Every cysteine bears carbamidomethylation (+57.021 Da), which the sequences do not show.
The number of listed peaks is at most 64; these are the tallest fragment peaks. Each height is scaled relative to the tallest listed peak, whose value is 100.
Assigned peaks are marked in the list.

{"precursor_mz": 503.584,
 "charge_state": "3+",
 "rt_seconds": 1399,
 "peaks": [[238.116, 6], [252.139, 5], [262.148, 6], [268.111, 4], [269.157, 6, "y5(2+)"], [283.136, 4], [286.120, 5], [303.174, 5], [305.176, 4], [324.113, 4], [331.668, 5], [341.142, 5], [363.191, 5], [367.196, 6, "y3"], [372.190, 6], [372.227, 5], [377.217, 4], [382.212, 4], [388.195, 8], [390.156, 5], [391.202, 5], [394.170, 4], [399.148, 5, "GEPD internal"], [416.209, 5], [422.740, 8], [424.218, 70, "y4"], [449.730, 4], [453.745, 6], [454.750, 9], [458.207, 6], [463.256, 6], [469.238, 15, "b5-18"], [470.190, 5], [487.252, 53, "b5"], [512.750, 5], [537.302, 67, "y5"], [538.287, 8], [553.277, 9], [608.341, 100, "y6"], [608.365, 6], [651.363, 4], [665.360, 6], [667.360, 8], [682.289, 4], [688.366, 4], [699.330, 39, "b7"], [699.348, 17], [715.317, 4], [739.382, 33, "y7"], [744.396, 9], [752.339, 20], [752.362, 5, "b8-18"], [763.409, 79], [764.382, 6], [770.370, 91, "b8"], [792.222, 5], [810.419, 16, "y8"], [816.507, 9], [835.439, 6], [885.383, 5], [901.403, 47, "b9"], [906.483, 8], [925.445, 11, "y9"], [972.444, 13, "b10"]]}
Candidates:
  KATGEPDAMAIGYGK, probability 0.99
Calculated mass: 1507.7341 Da | Explained intensity: 61% | Precursor neutral mass: 1507.730 Da | Residues the ladder does not order: K1-E5, Y13-K15

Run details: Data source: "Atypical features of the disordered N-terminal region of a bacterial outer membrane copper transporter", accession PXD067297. The sample originates from Caulobacter vibrioides NA1000. The sample: strain: NA1000; medium: PYE. The digesting enzyme was trypsin. Recorded on timsTOF Pro.